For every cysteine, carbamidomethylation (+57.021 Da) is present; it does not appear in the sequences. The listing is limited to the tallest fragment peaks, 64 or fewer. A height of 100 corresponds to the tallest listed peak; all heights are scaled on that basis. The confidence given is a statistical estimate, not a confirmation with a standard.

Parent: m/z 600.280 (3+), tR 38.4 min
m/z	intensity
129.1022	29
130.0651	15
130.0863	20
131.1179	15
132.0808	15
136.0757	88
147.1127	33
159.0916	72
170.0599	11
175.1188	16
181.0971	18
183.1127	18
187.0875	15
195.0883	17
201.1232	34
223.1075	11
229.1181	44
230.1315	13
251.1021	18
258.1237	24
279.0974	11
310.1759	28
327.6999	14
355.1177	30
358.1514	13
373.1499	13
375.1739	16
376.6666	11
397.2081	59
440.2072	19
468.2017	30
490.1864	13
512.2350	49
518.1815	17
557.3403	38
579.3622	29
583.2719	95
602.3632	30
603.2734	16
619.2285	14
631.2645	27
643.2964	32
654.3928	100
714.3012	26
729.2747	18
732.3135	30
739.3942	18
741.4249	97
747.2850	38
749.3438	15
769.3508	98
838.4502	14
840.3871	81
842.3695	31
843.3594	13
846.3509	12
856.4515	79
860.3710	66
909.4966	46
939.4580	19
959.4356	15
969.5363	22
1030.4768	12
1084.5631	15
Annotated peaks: y1 +K (147.11), y2 +Y (310.18), y3 +S (397.21), y4 +D (512.24), y5 +A (583.27), y6 +W (769.35), y7 +A (840.39), y8 +V (939.46), b4 (468.20), b5 +Y (631.26), b6 +T (732.31), b7 +Q (860.37), b8 +V (959.44), b9 +A (1030.48), y1-H2O (129.10), y1-NH3 (130.09), y6-NH3++ (376.67), b6-H2O (714.30), a4 (440.21), a5 (603.27), internal GH (195.09), internal SY-CO (223.11), internal SY (251.10), internal AW (258.12), internal CGH (355.12), internal GHY (358.15), internal WAD (373.15), internal CGHY (518.18), Imm-Y (136.08), Imm-W (159.09)
Potential peptides:
1) ICGHYTQVAWADSYK	99%
Modifications: only the fixed ones | Elemental formula: C81H115N21O24S | Theoretical neutral mass: 1797.8145 Da | Bond coverage: 11 of 14 | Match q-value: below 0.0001 | Measured neutral mass: 1797.818 Da | Stretches of unproven order: I1-H4

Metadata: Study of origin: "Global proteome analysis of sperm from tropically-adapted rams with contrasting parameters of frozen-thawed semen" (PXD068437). The sample material stems from Ovis aries. Sample conditions: strain: hair sheep. The peptides result from digestion with trypsin. Acquisition instrument: Q Exactive Plus.